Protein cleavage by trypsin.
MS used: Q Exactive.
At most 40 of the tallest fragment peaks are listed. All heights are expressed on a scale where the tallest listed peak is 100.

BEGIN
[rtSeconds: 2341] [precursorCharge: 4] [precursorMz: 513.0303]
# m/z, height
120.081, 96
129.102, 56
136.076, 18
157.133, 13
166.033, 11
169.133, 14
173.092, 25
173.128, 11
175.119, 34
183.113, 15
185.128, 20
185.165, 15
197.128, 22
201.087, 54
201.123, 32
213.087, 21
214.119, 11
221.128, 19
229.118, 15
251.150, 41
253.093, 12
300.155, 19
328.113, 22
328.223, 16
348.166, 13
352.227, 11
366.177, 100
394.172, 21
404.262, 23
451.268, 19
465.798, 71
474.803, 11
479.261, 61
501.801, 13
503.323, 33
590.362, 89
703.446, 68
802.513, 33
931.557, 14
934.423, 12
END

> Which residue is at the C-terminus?
Arginine, i.e. R.

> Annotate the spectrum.
175.12 = y1 +R, 404.26 = y3 +TK, 590.36 = y5 +SV, 703.45 = y6 +L, 352.23 = y6^2+, 802.51 = y7 +V, 931.56 = y8 +E, 501.80 = y9^2+ +A, 251.15 = b2 +LH, 366.18 = b3 +D, 479.26 = b4 +I, 934.42 = b8, 348.17 = b3-H2O, 451.27 = a4, 157.13 = int LA-CO, 173.09 = int AE-CO, 173.13 = int LS-CO, 183.11 = int LS-H2O, 185.13 = int LA, 201.09 = int AE, 201.12 = int LS, 213.09 = int PD, 229.12 = int DI, 253.09 = int HD, 300.16 = int AEV, 328.11 = int PDD

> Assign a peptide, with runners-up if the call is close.
  LHDIPDDQLAEVLSVTKR [0.99]

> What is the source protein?
Adenosine 5'-monophosphoramidase HNT1 (AA0117_g1108, A0A177DXF7, Alternaria alternata), residues 52 to 69.